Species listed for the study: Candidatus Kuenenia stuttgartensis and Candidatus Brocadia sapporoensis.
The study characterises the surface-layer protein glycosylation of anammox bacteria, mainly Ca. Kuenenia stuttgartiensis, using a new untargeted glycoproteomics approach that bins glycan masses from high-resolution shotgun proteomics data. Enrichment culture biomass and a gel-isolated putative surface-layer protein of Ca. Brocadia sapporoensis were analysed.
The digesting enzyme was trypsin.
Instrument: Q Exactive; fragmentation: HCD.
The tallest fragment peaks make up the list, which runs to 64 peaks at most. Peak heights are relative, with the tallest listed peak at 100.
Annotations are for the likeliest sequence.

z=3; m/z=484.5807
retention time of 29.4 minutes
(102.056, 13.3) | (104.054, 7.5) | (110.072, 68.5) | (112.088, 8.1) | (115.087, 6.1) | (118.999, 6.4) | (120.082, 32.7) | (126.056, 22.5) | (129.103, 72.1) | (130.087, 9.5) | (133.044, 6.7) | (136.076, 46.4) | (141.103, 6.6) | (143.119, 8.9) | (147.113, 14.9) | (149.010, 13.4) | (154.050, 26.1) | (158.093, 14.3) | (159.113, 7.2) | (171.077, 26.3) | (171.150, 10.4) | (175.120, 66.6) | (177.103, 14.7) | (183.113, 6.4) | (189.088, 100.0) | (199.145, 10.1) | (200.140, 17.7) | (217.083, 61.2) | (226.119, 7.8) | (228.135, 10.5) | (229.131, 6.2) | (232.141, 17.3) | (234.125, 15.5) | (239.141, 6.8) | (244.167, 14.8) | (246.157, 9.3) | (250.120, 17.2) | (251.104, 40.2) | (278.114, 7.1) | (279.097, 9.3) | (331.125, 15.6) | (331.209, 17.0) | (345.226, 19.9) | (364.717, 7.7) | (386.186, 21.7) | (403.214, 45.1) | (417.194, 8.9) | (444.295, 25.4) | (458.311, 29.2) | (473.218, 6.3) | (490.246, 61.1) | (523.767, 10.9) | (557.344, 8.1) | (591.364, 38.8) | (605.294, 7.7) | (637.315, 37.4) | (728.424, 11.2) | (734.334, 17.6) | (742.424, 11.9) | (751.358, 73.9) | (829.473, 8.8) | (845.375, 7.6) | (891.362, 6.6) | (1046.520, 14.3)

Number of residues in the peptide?
12 residues long.

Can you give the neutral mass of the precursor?
It comes to 1450.720 Da, via (m/z − 1.00728) × 3.

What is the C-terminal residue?
R, arginine.

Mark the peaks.
- y1 +R, 175.120
- y2 +G, 232.141
- y3 +V, 331.209
- y4 +I, 444.295
- y5 +F, 591.364
- y6 +H, 728.424
- y6++, 364.717
- y7 +T, 829.473
- y9 +GC(cam), 1046.520
- y9++, 523.767
- y10++ +Y, 605.294
- y1-NH3, 158.093
- b2-NH3, 226.119
- int THF, 386.186
- imm H, 110.072
- imm R-NH3, 112.088
- imm F, 120.082
- imm C(cam), 133.044
- imm Y, 136.076

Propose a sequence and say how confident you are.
{"KNYGC(cam)THFIVGR": 0.99}
Looks chimeric with: SENFSPMR/2 at m/z 484.22, with b2 217.083, b3 331.125, y3 403.214, y4 490.246, y5 637.315, y6 751.358